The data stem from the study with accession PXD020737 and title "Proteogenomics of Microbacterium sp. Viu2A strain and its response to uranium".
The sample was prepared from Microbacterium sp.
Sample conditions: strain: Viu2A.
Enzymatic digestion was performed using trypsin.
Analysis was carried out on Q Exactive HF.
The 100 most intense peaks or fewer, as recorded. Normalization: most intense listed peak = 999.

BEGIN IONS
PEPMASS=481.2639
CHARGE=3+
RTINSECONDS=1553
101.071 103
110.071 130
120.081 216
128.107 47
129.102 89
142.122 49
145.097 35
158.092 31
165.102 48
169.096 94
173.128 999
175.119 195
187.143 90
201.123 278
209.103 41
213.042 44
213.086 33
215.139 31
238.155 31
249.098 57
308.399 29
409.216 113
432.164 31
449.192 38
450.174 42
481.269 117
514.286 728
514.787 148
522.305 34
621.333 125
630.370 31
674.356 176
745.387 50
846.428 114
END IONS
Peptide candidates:
1. TVVDPATGAPTTRR [90%]
Molecular formula: C60H104N20O21
Calculated mass: 1440.7685 Da
Error: +1.0 ppm
Matched intensity: 60%
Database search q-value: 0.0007
Protein match: DUF6458 domain-containing protein (F6W70_08000, A0A4Y4B5I5)
Measured neutral mass: 1440.770 Da
Fragment assignments: a2 at 173.13, y10(2+) at 514.29, b2 at 201.12, y1 at 175.12, y10(2+) iso1 at 514.79, y12(2+) at 621.33, internal PA at 169.10, internal DP at 213.09, y1-NH3 at 158.09, y5 at 630.37